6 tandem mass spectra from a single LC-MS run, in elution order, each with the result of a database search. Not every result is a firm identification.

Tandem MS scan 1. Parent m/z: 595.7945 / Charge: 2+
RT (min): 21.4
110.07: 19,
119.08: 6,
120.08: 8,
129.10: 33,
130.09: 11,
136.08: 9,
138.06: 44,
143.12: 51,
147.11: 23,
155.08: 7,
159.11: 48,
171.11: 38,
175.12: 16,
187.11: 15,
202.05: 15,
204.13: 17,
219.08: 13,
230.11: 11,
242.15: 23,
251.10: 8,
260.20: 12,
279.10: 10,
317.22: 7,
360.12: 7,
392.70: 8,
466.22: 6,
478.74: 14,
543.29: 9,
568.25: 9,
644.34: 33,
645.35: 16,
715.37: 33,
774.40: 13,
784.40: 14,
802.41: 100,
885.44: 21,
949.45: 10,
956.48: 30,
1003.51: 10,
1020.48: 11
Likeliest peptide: AVAM[Oxidation]SATD[Dehydrated]GLTR
Posterior probability: 45%
Could also be: AVAM[Oxidation]SATDGLT[Dehydrated]R (prob. 35%); anything else (prob. 20%)
The fragments leave the site open.
What each peak is, taking the likeliest candidate: y8 (802.41), a2 (143.12), b2 (171.11), y6 (644.34), y7 (715.37), y10-CH4SO (956.48), b3 (242.15), y9-CH4SO (885.44), y1 (175.12), y8-H2O (784.40), int AM[Oxidation] (219.08), y10 (1020.48), y9 (949.45), y5 (543.29), y8-H2O^2 (392.70), y9-H2O^2 (466.22)

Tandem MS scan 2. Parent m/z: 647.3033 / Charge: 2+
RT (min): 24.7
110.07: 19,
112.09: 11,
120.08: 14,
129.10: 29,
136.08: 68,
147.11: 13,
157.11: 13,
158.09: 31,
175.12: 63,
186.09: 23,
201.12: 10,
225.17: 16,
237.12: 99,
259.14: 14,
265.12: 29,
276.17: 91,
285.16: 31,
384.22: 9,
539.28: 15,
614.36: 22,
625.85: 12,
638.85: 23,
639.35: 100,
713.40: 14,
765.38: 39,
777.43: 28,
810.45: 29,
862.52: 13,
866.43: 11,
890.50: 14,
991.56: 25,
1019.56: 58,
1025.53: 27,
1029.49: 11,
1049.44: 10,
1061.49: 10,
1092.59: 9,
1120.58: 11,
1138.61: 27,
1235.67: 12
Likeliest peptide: TYYTPEYQTK
Posterior probability: 90%
Chemical formula: C60H84N12O20
Mass error: -0.3 ppm
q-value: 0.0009
What each peak is: a2 (237.12), immonium Y (136.08), y6 (765.38), y1-H2O (129.10), b2 (265.12), y4 (539.28), y1 (147.11), y8 (1029.49), y7 (866.43)

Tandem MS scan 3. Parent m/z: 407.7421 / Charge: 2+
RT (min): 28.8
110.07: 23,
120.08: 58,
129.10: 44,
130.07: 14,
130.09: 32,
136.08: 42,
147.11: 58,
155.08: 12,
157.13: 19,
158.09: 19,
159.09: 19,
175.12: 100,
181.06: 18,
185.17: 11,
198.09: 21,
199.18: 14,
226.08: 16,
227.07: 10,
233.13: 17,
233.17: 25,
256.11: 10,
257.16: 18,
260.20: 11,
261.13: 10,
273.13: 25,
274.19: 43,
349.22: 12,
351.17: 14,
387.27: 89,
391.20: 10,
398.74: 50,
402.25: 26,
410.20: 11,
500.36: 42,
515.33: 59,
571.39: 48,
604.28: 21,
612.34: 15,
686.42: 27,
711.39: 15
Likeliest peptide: QDALLVR
Posterior probability: 99%
Chemical formula: C35H63N11O11
Mass error: -1.5 ppm
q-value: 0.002
What each peak is: y1 (175.12), y3 (387.27), precursor-H2O^2 (398.74), y5 (571.39), y2 (274.19), y4 (500.36), y6 (686.42), y1-NH3 (158.09), y2-NH3 (257.16), b2-H2O (226.08), b4-H2O (410.20), b2-NH3 (227.07)

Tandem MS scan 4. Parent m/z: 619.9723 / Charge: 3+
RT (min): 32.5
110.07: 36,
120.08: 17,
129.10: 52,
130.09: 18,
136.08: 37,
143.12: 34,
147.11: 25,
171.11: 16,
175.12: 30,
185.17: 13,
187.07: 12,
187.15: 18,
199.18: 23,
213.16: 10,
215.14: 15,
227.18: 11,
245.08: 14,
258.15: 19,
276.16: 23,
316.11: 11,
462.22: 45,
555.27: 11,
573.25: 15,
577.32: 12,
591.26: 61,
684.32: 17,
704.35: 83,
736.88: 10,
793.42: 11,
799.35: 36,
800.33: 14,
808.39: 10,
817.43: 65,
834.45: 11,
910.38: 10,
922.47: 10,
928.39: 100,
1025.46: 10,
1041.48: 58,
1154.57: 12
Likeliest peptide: KPEEAEDEILLEGEEK
Posterior probability: 75%
Could also be: anything else (prob. 25%)
What each peak is: b8 (928.39), y6 (704.35), y7 (817.43), y5 (591.26), b9 (1041.48), y1-H2O (129.10), y4 (462.22), b7 (799.35), y1 (147.11), y2 (276.16), int IL-CO (199.18), y2-H2O (258.15), y1-NH3 (130.09), b6 (684.32), y5-H2O (573.25), int ED (245.08), int EG (187.07), b5 (555.27), int AED (316.11), int IL (227.18), b8-H2O (910.38)

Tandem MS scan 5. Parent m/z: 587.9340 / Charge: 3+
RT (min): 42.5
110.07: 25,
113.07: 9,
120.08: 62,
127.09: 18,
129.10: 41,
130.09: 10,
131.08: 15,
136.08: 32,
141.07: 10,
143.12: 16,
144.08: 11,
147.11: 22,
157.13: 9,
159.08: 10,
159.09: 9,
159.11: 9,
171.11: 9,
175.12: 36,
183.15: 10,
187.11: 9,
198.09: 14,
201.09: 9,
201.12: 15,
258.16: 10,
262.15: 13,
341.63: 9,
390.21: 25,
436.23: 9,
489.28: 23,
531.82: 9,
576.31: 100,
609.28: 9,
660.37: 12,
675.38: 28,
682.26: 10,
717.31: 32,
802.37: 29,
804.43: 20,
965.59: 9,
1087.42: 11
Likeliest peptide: GTGLSEDFEEVSVQSR with a sodium ion in place of a proton (+21.982 Da); the site is not settled
Posterior probability: 90%
What each peak is: y5 (576.31), immonium F (120.08), y1 (175.12), y12^2 (717.31), y14^2 (802.37), y6 (675.38), y3 (390.21), y4 (489.28), y7 (804.43), int GL-CO (143.12), int LS (201.12), a2 (131.08), b3-H2O (198.09), y2 (262.15), b10 (1087.42), b2 (159.08), b2-H2O (141.07), b7 (682.26), y10^2 (609.28), int VS (187.11), int VS-CO (159.11), int GL (171.11)

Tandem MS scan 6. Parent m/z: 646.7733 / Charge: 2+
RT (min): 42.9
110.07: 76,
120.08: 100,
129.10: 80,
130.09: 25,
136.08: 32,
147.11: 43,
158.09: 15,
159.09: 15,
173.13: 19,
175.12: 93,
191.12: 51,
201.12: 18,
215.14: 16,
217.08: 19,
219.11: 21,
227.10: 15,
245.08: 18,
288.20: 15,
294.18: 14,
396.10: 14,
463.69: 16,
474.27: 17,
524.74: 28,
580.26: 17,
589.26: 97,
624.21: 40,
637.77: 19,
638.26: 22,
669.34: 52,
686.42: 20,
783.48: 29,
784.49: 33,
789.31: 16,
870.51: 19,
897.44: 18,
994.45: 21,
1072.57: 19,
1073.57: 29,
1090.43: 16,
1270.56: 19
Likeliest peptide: not identified

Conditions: Proteins were proteolysed with trypsin. Peptide fragmentation: HCD.